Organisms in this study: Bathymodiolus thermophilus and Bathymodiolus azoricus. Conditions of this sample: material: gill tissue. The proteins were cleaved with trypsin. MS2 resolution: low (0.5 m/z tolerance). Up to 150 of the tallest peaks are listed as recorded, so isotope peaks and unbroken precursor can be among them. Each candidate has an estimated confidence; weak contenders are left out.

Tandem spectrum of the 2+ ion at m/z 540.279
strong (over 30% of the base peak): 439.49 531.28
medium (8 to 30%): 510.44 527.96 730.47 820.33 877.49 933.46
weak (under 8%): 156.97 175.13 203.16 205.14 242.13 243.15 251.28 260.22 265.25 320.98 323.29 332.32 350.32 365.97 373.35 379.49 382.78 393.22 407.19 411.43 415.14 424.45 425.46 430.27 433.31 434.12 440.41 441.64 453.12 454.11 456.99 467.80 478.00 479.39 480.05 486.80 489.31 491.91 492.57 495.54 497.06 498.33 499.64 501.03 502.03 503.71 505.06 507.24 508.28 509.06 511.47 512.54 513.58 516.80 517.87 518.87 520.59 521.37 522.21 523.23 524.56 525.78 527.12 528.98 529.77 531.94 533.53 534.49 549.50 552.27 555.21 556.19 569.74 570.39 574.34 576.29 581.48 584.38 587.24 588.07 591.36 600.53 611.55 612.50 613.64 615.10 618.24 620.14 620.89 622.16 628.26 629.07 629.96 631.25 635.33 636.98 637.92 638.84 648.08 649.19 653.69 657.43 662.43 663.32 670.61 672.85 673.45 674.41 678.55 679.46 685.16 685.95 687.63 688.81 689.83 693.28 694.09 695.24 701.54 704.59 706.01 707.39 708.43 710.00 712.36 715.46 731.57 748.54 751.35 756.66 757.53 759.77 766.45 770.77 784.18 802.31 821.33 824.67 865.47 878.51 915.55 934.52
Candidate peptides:
  SDFGYHIIK	near certain
PTMs: none; Monoisotopic mass: 1078.5447 Da; Intensity explained: 59%; Bond coverage: 7 of 8; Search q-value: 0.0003; Measured neutral mass: 1078.543 Da; Residues the ladder does not order: S1-D2
Annotated peaks:
m/z 203.16: b2
m/z 260.22: y2
m/z 373.35: y3
m/z 439.49: y7++
m/z 510.44: y4
m/z 511.47: y4 13C
m/z 531.28: precursor-H2O++
m/z 570.39: b5
m/z 673.45: y5
m/z 674.41: y5 13C
m/z 707.39: b6
m/z 708.43: b6 13C
m/z 730.47: y6
m/z 731.57: y6 13C
m/z 820.33: b7
m/z 821.33: b7 13C
m/z 877.49: y7
m/z 878.51: y7 13C
m/z 933.46: b8
m/z 934.52: b8 13C